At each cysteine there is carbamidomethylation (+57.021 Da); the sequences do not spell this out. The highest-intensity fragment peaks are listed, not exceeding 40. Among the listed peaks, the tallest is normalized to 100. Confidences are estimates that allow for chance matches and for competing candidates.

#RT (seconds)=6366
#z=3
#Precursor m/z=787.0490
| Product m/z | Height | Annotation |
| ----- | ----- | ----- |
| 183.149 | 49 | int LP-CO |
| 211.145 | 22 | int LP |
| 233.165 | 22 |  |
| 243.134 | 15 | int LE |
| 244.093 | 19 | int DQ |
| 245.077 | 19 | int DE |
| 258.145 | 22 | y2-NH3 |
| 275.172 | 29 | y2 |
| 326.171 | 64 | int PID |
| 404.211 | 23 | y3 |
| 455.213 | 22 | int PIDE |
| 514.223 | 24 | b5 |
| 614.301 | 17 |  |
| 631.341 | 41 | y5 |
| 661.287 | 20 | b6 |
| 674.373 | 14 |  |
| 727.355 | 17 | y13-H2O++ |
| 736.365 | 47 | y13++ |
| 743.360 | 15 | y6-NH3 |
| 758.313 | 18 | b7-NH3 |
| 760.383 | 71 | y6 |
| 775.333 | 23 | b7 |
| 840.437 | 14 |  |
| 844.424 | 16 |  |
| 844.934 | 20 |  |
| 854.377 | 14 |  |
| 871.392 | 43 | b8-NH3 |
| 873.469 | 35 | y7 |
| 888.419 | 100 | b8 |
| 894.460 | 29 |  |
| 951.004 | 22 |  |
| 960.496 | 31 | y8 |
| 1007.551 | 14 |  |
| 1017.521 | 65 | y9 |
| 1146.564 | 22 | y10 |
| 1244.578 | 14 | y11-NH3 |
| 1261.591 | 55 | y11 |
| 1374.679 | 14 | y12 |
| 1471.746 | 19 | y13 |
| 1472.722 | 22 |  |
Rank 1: AADQQFNLPIDEGSLENLEQK, very high
Modified residues: none
Monoisotopic mass: 2358.1339 Da
Precursor error: -3.7 ppm
Share of listed intensity explained: 83%
Precursor neutral mass: 2358.125 Da
Residues whose order the peaks leave open: A1-Q5, N17-L18, Q20-K21

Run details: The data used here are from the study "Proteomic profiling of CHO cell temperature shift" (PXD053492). The sample was obtained from Cricetulus griseus. Conditions of this sample: strain: CHO-K1 (monoclonal antibody producing); material: cells; medium: SFM-II; treatment: 37 °C (no shift). Protein digestion was performed with trypsin. For these measurements the instrument was Orbitrap Eclipse and fragmentation was done by HCD.